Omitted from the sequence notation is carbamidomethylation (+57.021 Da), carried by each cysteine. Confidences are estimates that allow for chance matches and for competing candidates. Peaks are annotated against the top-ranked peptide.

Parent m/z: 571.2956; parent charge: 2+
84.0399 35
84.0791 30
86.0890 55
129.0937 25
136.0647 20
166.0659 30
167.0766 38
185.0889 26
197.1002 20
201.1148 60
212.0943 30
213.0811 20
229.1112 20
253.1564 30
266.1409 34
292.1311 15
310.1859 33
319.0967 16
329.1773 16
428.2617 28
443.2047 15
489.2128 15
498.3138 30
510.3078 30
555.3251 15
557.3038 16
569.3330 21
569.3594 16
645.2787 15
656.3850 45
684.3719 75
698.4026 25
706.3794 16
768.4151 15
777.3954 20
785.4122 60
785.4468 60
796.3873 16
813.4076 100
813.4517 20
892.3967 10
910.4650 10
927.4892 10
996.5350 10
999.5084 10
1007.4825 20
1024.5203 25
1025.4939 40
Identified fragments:
329.1773: y3
555.3251: b5
684.3719: b6
785.4122: a7
796.3873: b7-NH3
813.4076: b7
910.4650: b8
1007.4825: b9-NH3
1024.5203: b9
Candidates, best first:
#1 DLLRGEEPNV	0.99
PTMs: none | Formula: C48H80N14O18 | Mass error: -0.7 ppm | Matched intensity: 25% | From protein: Methylglyoxal synthase (mgsA, P42980) | Protein positions: 128-137 | Organism: Bacillus subtilis | Neutral mass: 1140.577 Da | Order taken from the database: D1-G5

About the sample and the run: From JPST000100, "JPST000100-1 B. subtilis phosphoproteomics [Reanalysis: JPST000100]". This sample is of Bacillus subtilis origin. Conditions of this sample: extract: phosphopeptide enrichment. For digestion, trypsin was used. Data were collected on TripleTOF 5600.